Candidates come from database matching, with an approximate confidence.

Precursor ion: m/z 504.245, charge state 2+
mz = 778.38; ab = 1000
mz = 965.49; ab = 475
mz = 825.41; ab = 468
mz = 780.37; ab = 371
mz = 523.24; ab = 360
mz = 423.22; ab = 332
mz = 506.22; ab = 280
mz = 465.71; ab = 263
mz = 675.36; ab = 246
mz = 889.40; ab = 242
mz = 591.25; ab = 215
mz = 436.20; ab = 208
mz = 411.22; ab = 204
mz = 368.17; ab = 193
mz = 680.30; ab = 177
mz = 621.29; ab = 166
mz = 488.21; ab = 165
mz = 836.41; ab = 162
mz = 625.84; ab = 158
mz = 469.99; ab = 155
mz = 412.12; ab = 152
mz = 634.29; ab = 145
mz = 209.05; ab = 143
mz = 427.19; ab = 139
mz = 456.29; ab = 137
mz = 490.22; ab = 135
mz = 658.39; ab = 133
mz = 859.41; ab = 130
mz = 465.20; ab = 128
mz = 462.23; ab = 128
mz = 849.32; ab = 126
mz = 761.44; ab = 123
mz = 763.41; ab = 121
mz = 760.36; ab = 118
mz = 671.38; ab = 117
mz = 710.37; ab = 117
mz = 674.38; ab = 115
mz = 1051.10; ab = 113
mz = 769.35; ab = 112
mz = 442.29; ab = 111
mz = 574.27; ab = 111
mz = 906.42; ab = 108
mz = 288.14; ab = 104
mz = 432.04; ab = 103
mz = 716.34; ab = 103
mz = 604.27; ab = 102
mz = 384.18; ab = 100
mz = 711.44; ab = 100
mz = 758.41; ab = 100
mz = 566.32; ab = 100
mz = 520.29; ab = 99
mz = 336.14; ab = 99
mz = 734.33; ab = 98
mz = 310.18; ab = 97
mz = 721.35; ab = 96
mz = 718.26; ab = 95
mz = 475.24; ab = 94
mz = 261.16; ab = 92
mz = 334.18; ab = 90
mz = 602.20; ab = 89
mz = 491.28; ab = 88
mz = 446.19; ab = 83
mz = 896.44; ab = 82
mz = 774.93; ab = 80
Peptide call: TQGFYTYK
Match confidence: 0.99
Mods: none
Molecular formula: C48H66N10O14
Explained intensity: 19%
Bond coverage: 5 of 7
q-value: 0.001
Observed mass: 1006.475 Da
What each peak is:
m/z 310.18: y2+
m/z 411.22: y3+
m/z 680.30: b6-H2O+
m/z 721.35: y5+
m/z 760.36: y6-H2O+
m/z 778.38: y6+
m/z 889.40: y7-NH3+
m/z 906.42: y7+

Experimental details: Sample origin: Flavobacterium johnsoniae. Membranes pelleted by ultracentrifugation, inner membrane solubilized with N-lauroylsarcosine; FASP trypsin digestion; nanoElute2 60 min gradient, C18 25 cm column; timsTOF Pro PASEF; PEAKS label-free quantification. Digestion protease: trypsin. Analysis was carried out on timsTOF Pro.